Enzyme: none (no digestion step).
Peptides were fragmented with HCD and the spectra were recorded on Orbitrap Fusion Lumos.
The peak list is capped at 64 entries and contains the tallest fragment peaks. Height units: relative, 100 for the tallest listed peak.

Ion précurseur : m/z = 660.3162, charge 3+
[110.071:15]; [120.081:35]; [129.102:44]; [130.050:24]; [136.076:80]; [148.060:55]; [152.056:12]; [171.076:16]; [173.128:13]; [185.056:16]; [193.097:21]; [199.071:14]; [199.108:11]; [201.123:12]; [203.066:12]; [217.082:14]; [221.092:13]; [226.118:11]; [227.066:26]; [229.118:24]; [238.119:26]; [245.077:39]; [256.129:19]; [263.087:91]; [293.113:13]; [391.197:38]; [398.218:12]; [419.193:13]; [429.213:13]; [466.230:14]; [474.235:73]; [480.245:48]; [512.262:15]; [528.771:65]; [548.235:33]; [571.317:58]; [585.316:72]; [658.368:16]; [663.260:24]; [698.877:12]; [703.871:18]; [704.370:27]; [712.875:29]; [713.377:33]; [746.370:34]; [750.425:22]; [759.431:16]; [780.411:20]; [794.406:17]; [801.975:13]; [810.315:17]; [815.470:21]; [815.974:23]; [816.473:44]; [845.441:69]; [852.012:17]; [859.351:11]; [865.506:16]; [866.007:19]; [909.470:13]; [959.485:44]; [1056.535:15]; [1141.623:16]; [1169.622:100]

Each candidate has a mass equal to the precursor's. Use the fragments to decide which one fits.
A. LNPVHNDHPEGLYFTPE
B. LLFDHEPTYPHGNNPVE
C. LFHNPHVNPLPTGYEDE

It is C, LFHNPHVNPLPTGYEDE. Count of matched b and y ions: 1 for A, 1 for B and 15 for C.

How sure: secure, 99%
Identified fragments:
m/z 148.060: y1
m/z 263.087: y2
m/z 810.315: y7
m/z 398.218: b3
m/z 512.262: b4
m/z 746.370: b6
m/z 845.441: b7
m/z 959.485: b8
m/z 480.245: b8^2+
m/z 1056.535: b9
m/z 528.771: b9^2+
m/z 1169.622: b10
m/z 585.316: b10^2+
m/z 712.875: b13^2+
m/z 794.406: b14^2+
m/z 130.050: y1-18
m/z 245.077: y2-18
m/z 703.871: b13-18^2+
m/z 1141.623: a10
m/z 193.097: int GY-28
m/z 199.108: int PT
m/z 221.092: int GY
m/z 238.119: int PTG-18
m/z 256.129: int PTG
m/z 293.113: int YE
m/z 419.193: int PTGY
m/z 548.235: int PTGYE
m/z 658.368: int PHVNPL
m/z 663.260: int PTGYED
m/z 110.071: immonium H
m/z 120.081: immonium F
m/z 136.076: immonium Y
m/z 704.370: b13-18^2+ 13C
m/z 713.377: b13^2+ 13C